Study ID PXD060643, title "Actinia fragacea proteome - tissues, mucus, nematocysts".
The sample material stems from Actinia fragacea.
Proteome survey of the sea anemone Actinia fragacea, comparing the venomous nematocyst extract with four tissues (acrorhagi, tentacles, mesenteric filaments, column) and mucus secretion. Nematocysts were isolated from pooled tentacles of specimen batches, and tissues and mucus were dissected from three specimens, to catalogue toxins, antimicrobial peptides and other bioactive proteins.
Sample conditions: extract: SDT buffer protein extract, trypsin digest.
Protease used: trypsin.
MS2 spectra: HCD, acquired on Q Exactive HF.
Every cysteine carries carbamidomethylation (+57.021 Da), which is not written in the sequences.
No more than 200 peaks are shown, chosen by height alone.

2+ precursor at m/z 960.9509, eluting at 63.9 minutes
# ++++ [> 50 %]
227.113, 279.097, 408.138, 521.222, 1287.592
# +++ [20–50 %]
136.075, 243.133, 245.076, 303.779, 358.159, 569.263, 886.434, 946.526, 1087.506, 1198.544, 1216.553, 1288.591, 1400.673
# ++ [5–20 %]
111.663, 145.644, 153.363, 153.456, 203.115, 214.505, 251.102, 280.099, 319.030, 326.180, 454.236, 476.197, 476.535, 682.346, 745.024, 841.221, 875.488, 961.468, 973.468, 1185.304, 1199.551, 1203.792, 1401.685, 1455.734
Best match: YDELLAENSGFLDQVHA (prob. 0.99)
Modified residues: none
Theoretical neutral mass: 1919.8901 Da
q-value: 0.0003
Protein match: Myosin-9-like (LOC116295300, A0A6P8I228)
Residues: 380-396
Termini: one end was not made by the enzyme
Peaks accounted for:
227.113,y2
326.180,y3
454.236,y4
569.263,y5
682.346,y6
886.434,y8
973.468,y9
1087.506,y10
1216.553,y11
1287.592,y12
1400.673,y13
279.097,b2
408.138,b3
521.222,b4
1198.544,y11-H2O
251.102,a2
243.133,internal-EL
245.076,internal-DE
358.159,internal-DEL
136.075,imm(Y)
280.099,b2 isotope
1199.551,y11-H2O isotope
1288.591,y12 isotope
1401.685,y13 isotope